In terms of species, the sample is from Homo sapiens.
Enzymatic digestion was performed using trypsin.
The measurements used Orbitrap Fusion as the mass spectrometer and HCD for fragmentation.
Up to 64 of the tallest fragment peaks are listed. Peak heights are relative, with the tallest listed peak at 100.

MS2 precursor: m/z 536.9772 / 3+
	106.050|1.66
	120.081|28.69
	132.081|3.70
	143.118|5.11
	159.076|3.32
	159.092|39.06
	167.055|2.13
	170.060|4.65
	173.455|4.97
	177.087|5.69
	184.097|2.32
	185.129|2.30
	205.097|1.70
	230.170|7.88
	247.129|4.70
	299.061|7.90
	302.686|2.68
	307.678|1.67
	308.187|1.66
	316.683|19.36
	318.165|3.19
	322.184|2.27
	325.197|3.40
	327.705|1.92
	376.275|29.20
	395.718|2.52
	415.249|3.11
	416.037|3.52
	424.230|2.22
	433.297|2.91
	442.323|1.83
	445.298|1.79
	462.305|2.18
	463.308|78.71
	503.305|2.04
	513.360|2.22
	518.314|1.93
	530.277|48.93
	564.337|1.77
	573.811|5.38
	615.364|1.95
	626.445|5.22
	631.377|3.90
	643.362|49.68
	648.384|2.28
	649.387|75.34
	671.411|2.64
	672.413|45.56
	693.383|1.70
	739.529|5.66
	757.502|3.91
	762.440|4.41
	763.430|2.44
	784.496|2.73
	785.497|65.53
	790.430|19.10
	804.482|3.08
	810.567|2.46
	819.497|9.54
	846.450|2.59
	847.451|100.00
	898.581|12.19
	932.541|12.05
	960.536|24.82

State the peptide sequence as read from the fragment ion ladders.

Precursor m/z 536.9772, charge 3+, neutral mass 1607.910 Da.

y ions, from the C-terminus, starting at water plus a proton (19.018):
y1 376.275: +357.257 = K(+229.16)
y2 463.308: +87.033 = S
y3 649.387: +186.079 = W
y5 819.497: +170.110 = a mass that would fit A + V, or G + L/I
Final y -> MH+: 789.42 = a stretch that the mass alone does not identify

With a proton (1.007) as the starting point, the b ladder from the N-terminus reads:
b2 415.249: +414.242 = a mass that would fit A + N, or G + Q, after taking off the terminal +229.16
b3 530.277: +115.028 = D
b4 643.362: +113.085 = L/I
b5 790.430: +147.068 = F
b6 847.451: +57.021 = G
b7 960.536: +113.085 = L/I
Taking water and the last b ion from MH+ leaves 630.37 = a stretch that the mass alone does not identify

The steps fix (414.242 Da)DLFGLWSK(tmt), where a mass stands for residues that they leave open. L = Leu or Ile.

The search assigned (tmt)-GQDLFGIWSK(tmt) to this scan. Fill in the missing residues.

The gap of 414.242 is (tmt)-GQ, calculated 414.243.
Calculated mass 1607.908 Da; observed 1607.910 Da.

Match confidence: almost certain, 99%
Peak identities:
imm. F	120.08
imm. W	159.09
int. FG	205.10
cleaved tag	230.17
y3-NH3(2+)	316.68
y3(2+)	325.20
y1	376.28
b2	415.25
y2-H2O	445.30
y2	463.31
b3	530.28
a4	615.36
y3-H2O	631.38
b4	643.36
y3	649.39
a5	762.44
b5	790.43
y5	819.50
b6	847.45
a7	932.54
b7	960.54